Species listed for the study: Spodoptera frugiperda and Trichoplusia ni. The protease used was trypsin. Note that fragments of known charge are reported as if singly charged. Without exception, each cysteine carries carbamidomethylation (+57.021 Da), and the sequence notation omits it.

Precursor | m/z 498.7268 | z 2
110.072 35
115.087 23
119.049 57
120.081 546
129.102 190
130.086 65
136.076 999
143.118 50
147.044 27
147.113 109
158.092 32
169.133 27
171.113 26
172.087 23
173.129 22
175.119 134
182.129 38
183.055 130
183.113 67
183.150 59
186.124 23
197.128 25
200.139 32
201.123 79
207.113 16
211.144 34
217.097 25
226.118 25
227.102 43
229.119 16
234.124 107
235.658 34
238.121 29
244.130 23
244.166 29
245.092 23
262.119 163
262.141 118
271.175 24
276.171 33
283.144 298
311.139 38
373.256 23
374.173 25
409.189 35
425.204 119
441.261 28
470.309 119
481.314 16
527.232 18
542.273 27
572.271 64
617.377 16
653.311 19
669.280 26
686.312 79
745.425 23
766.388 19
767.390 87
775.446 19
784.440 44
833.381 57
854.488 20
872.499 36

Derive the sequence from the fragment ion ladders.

At charge 2+, a precursor m/z of 498.7268 gives a neutral mass of 995.439 Da.

Reading from the C-terminal end, the y series starts at water plus a proton (19.018):
y1 147.113: +128.095 = K
y2 262.141: +115.028 = D
y3 425.204: +163.063 = Y
y4 572.271: +147.067 = F
y5 686.312: +114.041 = N
y6 833.381: +147.069 = F
How far from the last y ion to MH+? 163.07 = Y

The assignment is YFNFYDK, and calculation gives its mass as 995.439 Da.

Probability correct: 0.99
Labelled peaks: y1+ 147.11, y2+ 262.14, y3+ 425.20, y4+ 572.27, y5+ 686.31, y6+ 833.38, b2+ 311.14, y1-H2O+ 129.10, y1-NH3+ 130.09, y2-H2O+ 244.13, a2+ 283.14, internal FN-CO 234.12, internal FN 262.12, internal FNF 409.19, imm. F 120.08, imm. Y 136.08